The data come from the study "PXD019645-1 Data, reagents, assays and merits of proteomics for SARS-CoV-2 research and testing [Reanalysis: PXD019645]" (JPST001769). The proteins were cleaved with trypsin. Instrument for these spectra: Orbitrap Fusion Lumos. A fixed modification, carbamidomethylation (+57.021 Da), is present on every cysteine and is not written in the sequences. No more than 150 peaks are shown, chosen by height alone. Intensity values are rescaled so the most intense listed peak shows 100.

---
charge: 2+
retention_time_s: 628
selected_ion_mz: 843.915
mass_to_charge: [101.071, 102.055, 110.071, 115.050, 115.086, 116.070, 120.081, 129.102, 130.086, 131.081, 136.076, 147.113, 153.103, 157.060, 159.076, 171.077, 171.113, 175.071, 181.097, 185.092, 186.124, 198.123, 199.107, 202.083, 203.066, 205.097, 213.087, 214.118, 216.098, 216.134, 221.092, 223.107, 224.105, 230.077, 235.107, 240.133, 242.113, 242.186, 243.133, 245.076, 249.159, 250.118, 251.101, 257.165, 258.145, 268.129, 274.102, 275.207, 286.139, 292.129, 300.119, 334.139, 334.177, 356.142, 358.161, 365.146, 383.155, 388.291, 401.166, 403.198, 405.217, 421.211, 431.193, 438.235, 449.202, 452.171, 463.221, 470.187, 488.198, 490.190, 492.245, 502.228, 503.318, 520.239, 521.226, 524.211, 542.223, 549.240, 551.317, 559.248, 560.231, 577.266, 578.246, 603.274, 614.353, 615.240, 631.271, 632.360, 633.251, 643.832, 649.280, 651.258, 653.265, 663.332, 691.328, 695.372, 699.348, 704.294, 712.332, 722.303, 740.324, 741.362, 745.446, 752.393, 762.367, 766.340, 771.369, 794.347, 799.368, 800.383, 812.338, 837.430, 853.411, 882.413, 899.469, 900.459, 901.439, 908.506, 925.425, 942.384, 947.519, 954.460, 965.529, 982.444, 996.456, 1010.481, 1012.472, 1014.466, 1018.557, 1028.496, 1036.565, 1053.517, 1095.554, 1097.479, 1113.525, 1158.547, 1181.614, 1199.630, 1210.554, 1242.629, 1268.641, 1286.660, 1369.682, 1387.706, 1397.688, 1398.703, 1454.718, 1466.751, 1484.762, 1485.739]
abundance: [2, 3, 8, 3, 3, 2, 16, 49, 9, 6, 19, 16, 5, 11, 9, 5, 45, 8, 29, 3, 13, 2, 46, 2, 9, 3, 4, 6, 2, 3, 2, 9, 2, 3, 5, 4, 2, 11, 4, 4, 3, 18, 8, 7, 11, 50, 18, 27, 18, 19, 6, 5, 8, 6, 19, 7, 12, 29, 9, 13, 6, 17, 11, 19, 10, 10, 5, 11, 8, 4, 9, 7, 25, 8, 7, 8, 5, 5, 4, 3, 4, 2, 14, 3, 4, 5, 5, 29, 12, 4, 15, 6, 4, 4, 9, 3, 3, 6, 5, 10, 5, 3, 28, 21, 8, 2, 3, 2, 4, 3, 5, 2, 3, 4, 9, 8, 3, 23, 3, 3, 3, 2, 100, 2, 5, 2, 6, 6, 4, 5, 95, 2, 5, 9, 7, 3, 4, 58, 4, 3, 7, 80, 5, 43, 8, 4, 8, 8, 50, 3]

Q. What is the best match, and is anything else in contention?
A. SDPTSYAGYIEDLKK, 0.99

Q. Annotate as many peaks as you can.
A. 102.055 (E immonium), 129.102 (y1-18), 130.086 (y1-17), 136.076 (Y immonium), 147.113 (y1), 171.113 (internal-PT-28), 175.071 (a2), 181.097 (internal-PT-18), 185.092 (internal-DP-28), 199.107 (internal-PT), 203.066 (b2), 213.087 (internal-DP), 221.092 (internal-GY), 223.107 (internal-SY-28), 235.107 (internal-YA), 242.186 (internal-LK), 243.133 (internal-IE), 245.076 (internal-ED), 251.101 (internal-SY), 268.129 (internal-PTS-18), 275.207 (y2), 286.139 (internal-PTS), 292.129 (internal-YAG), 300.119 (b3), 334.177 (internal-GYI), 358.161 (internal-IED), 383.155 (b4-18), 388.291 (y3), 401.166 (b4), 449.202 (internal-PTSY), 463.221 (internal-GYIE), 470.187 (b5-18), 488.198 (b5), 503.318 (y4), 520.239 (internal-PTSYA), 521.226 (internal-YIED), 614.353 (y5-18), 632.360 (y5), 633.251 (b6-18), 643.832 (y11(2+)), 651.258 (b6), 704.294 (b7-18), 722.303 (b7), 745.446 (y6), 908.506 (y7), 942.384 (b9), 947.519 (y8-18), 965.529 (y8), 1018.557 (y9-18), 1036.565 (y9), 1181.614 (y10-18), 1199.630 (y10), 1268.641 (y11-18), 1286.660 (y11), 1387.706 (y12), 1466.751 (y13-18), 1484.762 (y13)